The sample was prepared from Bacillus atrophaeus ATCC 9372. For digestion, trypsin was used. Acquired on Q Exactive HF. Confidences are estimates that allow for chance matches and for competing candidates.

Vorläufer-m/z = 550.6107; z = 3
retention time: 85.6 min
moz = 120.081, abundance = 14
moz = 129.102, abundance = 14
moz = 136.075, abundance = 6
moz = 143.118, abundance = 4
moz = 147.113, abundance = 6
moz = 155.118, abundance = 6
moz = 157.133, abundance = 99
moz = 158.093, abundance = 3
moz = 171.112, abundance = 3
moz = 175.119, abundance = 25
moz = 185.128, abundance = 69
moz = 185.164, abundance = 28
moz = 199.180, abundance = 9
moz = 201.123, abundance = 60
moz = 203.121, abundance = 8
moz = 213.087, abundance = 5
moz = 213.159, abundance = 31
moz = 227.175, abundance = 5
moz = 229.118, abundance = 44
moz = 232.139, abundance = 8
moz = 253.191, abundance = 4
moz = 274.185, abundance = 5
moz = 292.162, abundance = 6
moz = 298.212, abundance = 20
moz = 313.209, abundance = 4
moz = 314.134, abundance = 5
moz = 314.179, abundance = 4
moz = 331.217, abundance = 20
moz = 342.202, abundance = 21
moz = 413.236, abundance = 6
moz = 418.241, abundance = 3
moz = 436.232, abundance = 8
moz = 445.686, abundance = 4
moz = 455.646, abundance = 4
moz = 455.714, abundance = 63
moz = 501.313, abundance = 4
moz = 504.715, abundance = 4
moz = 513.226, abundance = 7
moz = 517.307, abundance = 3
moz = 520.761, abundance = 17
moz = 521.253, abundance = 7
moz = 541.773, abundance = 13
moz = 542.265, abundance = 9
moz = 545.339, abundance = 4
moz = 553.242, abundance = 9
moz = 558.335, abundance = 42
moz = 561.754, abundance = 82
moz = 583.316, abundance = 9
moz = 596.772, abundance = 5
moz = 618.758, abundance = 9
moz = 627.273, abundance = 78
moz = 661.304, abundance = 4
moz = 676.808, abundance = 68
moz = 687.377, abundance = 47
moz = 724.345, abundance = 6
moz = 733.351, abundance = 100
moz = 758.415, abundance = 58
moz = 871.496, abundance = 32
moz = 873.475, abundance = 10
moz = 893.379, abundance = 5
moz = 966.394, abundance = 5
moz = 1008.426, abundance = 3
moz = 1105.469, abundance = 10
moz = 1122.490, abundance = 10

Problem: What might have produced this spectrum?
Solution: AILVMPDTMSMERR, probability 99%

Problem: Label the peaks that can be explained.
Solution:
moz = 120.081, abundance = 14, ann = none
moz = 129.102, abundance = 14, ann = none
moz = 136.075, abundance = 6, ann = none
moz = 143.118, abundance = 4, ann = none
moz = 147.113, abundance = 6, ann = none
moz = 155.118, abundance = 6, ann = none
moz = 157.133, abundance = 99, ann = a(2)+
moz = 158.093, abundance = 3, ann = y(1)-NH3+
moz = 171.112, abundance = 3, ann = none
moz = 175.119, abundance = 25, ann = y(1)+
moz = 185.128, abundance = 69, ann = b(2)+
moz = 185.164, abundance = 28, ann = internal-LV-CO
moz = 199.180, abundance = 9, ann = internal-IL-CO
moz = 201.123, abundance = 60, ann = none
moz = 203.121, abundance = 8, ann = none
moz = 213.087, abundance = 5, ann = internal-PD
moz = 213.159, abundance = 31, ann = internal-LV
moz = 227.175, abundance = 5, ann = internal-IL
moz = 229.118, abundance = 44, ann = none
moz = 232.139, abundance = 8, ann = none
moz = 253.191, abundance = 4, ann = none
moz = 274.185, abundance = 5, ann = none
moz = 292.162, abundance = 6, ann = none
moz = 298.212, abundance = 20, ann = b(3)+
moz = 313.209, abundance = 4, ann = y(2)-H2O+
moz = 314.134, abundance = 5, ann = internal-PDT
moz = 314.179, abundance = 4, ann = none
moz = 331.217, abundance = 20, ann = y(2)+
moz = 342.202, abundance = 21, ann = none
moz = 413.236, abundance = 6, ann = none
moz = 418.241, abundance = 3, ann = none
moz = 436.232, abundance = 8, ann = none
moz = 445.686, abundance = 4, ann = none
moz = 455.646, abundance = 4, ann = none
moz = 455.714, abundance = 63, ann = y(7)++
moz = 501.313, abundance = 4, ann = none
moz = 504.715, abundance = 4, ann = y(8)-NH3++
moz = 513.226, abundance = 7, ann = y(8)++
moz = 517.307, abundance = 3, ann = none
moz = 520.761, abundance = 17, ann = none
moz = 521.253, abundance = 7, ann = none
moz = 541.773, abundance = 13, ann = none
moz = 542.265, abundance = 9, ann = none
moz = 545.339, abundance = 4, ann = none
moz = 553.242, abundance = 9, ann = y(9)-NH3++
moz = 558.335, abundance = 42, ann = none
moz = 561.754, abundance = 82, ann = y(9)++
moz = 583.316, abundance = 9, ann = none
moz = 596.772, abundance = 5, ann = none
moz = 618.758, abundance = 9, ann = y(10)-NH3++
moz = 627.273, abundance = 78, ann = y(10)++
moz = 661.304, abundance = 4, ann = y(5)-NH3+
moz = 676.808, abundance = 68, ann = y(11)++
moz = 687.377, abundance = 47, ann = none
moz = 724.345, abundance = 6, ann = y(12)-H2O++
moz = 733.351, abundance = 100, ann = y(12)++
moz = 758.415, abundance = 58, ann = none
moz = 871.496, abundance = 32, ann = none
moz = 873.475, abundance = 10, ann = none
moz = 893.379, abundance = 5, ann = none
moz = 966.394, abundance = 5, ann = none
moz = 1008.426, abundance = 3, ann = y(8)-NH3+
moz = 1105.469, abundance = 10, ann = y(9)-NH3+
moz = 1122.490, abundance = 10, ann = none

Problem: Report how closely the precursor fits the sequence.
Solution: m/z calculated: 550.6106. Resulting error: +0.2 ppm.

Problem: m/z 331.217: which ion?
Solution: The identity of the m/z 331.217 peak is y(2)+: the last 2 residues (RR), charge 1+.

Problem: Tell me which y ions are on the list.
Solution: y1, y2, y7, y8, y9, y10, y11 and y12.